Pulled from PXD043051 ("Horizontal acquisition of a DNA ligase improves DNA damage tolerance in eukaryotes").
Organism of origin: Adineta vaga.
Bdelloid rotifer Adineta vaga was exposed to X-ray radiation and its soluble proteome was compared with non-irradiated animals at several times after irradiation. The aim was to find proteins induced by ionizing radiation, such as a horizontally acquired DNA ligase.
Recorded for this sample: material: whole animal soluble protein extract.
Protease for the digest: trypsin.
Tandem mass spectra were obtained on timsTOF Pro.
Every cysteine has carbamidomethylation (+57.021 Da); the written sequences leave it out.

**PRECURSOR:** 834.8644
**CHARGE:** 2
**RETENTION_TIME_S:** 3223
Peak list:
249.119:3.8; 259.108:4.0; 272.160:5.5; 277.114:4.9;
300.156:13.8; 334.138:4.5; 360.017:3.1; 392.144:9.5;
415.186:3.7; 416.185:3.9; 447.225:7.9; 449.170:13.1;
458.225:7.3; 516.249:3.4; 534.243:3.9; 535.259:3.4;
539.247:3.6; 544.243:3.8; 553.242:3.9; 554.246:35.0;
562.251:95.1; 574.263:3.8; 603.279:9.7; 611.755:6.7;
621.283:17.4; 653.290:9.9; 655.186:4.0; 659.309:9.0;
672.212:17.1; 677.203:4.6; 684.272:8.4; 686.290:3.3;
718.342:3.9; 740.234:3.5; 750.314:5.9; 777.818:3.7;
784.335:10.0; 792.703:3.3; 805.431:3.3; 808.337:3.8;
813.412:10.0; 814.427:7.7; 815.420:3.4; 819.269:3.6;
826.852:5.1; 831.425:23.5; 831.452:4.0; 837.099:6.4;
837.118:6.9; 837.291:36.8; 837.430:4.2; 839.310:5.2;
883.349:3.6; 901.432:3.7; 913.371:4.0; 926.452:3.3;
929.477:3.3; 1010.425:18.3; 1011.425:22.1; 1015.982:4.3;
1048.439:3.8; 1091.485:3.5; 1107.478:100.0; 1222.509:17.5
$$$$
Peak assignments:
539.247 y_4
653.290 y_5
784.335 y_6
913.371 y_7
1010.425 y_8
1107.478 y_9
554.246 y_9++
1222.509 y_10
611.755 y_10++
300.156 b_3
447.225 b_4
562.251 b_5
659.309 b_6
544.243 b_5-H2O
272.160 a_3
334.138 internal GEF
392.144 internal EFD
449.170 internal GEFD
1011.425 y_8 isotope
Possible peptides:
1. LGEFDPPEMNDYNK	99%
Molecular formula: C73H105N17O26S | Error: +0.3 ppm | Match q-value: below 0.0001 | Order taken from the database: L1-E3, D11-K14